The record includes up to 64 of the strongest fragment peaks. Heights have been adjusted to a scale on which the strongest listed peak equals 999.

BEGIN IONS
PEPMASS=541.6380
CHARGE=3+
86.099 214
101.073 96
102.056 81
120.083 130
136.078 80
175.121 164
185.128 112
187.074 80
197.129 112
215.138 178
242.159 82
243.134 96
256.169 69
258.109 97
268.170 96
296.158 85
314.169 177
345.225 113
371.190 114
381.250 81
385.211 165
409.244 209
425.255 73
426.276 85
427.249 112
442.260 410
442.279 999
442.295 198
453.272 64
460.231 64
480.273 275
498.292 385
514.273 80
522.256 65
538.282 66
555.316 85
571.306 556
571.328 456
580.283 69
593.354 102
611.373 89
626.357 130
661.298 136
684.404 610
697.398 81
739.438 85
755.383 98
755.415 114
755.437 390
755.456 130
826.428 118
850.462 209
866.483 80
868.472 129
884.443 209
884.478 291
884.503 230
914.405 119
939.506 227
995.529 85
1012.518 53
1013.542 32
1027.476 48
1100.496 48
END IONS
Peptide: ELALALQEALEPAVR
Confidence: near certain, 99%
Mods: none; Calculated monoisotopic mass: 1621.9039 Da; Error: -7.2 ppm; Share of listed intensity explained: 58%; Bond coverage: 12 of 14; From protein: Exosome complex component MTR3 (EXOSC6, Q5RKV6); Protein positions: 121-135; Organism: Homo sapiens; Order not shown by the fragments: E1-L2, A13-V14
Identified fragments: 175.12: y1+ | 345.23: y3+ | 442.28: y4+ | 571.33: y5+ | 684.40: y6+ | 755.44: y7+ | 884.48: y8+ | 243.13: b2+ | 314.17: b3+ | 427.25: b4+ | 498.29: b5+ | 611.37: b6+ | 739.44: b7+ | 868.47: b8+ | 939.51: b9+ | 425.26: y4-NH3+ | 866.48: y8-H2O+ | 995.53: y9-NH3+ | 296.16: b3-H2O+ | 409.24: b4-H2O+ | 480.27: b5-H2O+ | 850.46: b8-H2O+ | 102.06: a1+ | 215.14: a2+ | 185.13: LA internal | 258.11: QE internal | 371.19: LQE internal | 86.10: imm(L/I)

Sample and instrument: Sample source (organism): Homo sapiens. One-shot shotgun proteome profiling of a human induced pluripotent stem cell line without prefractionation, using a long monolithic silica C18 capillary column and a long gradient. Measurements were made in triplicate to build a customised protein database. Conditions of this sample: strain: 201B7 induced pluripotent stem cell line (passage 32); material: cell lysate tryptic digest. Enzyme: trypsin. Tandem mass spectra were obtained on TripleTOF 5600.